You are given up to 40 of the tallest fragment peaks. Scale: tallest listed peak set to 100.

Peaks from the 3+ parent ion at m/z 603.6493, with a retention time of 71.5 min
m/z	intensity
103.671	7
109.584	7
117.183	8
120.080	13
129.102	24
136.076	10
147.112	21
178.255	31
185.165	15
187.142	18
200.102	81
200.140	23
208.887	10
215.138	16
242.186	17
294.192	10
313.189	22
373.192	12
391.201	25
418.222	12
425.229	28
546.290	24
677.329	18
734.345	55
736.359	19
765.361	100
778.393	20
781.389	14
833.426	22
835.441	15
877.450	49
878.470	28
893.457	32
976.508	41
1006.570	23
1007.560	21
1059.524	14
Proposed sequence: LVGGHEGAGVVVGMGENVK
Certainty: good, 90%
Alternatives: none found
Chemical formula: C77H129N23O25S | Monoisotopic mass: 1807.9251 Da | Precursor error: +0.6 ppm | Precursor neutral mass: 1807.926 Da | Specificity: one end was not made by the enzyme | Order not shown by the fragments: L1-G9, G15-V18
Peak annotations:
103.671	7	none
109.584	7	none
117.183	8	none
120.080	13	none
129.102	24	y1-H2O
136.076	10	none
147.112	21	y1
178.255	31	none
185.165	15	a2
187.142	18	none
200.102	81	none
200.140	23	none
208.887	10	none
215.138	16	none
242.186	17	a3
294.192	10	none
313.189	22	none
373.192	12	none
391.201	25	none
418.222	12	none
425.229	28	none
546.290	24	y5
677.329	18	y6
734.345	55	y7
736.359	19	none
765.361	100	none
778.393	20	b9
781.389	14	none
833.426	22	y8
835.441	15	none
877.450	49	b10
878.470	28	none
893.457	32	none
976.508	41	b11
1006.570	23	none
1007.560	21	none
1059.524	14	none

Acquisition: The sample: organism: Saccharomyces cerevisiae. Enzyme used for proteolysis: trypsin. Fragmentation used: HCD.